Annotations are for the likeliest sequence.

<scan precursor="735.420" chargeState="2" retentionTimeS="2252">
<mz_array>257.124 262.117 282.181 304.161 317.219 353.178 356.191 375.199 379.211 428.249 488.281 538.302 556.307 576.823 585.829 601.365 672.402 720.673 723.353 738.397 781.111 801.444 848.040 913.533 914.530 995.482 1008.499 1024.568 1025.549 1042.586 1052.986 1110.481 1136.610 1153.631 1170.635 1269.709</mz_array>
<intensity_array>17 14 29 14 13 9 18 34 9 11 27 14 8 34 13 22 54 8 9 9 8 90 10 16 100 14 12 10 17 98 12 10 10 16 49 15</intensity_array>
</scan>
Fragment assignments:
y2	304.161
y3	375.199
y4	488.281
y5	601.365
y6	672.402
y7	801.444
y8	914.530
y9	1042.586
y10	1170.635
y10^2	585.829
y11	1269.709
b4	428.249
b5	556.307
y9-18	1024.568
y10-18^2	576.823
b3-18	282.181
b5-18	538.302
int. QQ	257.124
int. VQQ	356.191
Candidates, best first: {"LSVQQLEALLAER": "confident"}
Modified residues: none
Monoisotopic mass: 1468.8249 Da
Explained intensity: 77%
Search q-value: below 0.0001
Neutral mass: 1468.825 Da

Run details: Source species: Myxococcus xanthus. Experimental condition: material: cells; treatment: biotin 100 µM and cephalexin 35 µg/ml; time: 4 h; medium: 1% CTT liquid medium; extract: streptavidin enrichment of biotinylated proteins, on-bead tryptic digest. Digestion: trypsin. Fragment spectra were generated by HCD and measured on Orbitrap Exploris 480.